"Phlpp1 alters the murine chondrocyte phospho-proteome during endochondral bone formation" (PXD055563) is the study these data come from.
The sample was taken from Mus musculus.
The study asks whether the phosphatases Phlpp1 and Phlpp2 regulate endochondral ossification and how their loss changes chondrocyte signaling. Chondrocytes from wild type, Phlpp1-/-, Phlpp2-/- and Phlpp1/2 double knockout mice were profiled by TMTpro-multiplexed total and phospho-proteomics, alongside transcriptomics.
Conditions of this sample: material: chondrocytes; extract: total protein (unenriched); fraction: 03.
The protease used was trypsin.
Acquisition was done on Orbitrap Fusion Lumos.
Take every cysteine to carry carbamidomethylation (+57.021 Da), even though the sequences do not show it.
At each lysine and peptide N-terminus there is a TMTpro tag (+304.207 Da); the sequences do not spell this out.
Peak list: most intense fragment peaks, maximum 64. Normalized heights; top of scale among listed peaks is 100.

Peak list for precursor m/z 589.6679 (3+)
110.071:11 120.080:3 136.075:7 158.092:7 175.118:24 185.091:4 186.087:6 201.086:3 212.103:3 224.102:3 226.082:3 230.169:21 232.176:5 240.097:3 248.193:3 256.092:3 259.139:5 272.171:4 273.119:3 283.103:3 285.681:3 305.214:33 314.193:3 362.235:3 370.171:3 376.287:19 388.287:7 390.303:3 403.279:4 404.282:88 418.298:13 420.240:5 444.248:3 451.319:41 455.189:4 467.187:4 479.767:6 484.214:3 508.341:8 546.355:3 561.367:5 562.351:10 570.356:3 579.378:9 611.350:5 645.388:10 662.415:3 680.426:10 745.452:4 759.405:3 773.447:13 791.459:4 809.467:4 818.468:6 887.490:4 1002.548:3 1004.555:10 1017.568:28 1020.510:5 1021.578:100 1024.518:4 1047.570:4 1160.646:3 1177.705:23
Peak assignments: 451.32 y1 +K, 579.38 y2 +Q, 680.43 y3 +T, 809.47 y4 +E, 404.28 b1 +V, 645.39 b4 +PSG, 773.45 b5 +Q, 887.49 b6 +N, 561.37 y2-H2O, 562.35 y2-NH3, 662.42 y3-H2O, 791.46 y4-H2O, 570.36 b3-H2O, 376.29 a1, 745.45 a5, 273.12 int SGQ, 370.17 int PSGQ, 484.21 int PSGQN, 305.21 tag ion
Candidate: VPSGQNAETQK, 0.99
Modified residues: only the fixed ones
Error: -0.0 ppm
Share of listed intensity explained: 41%
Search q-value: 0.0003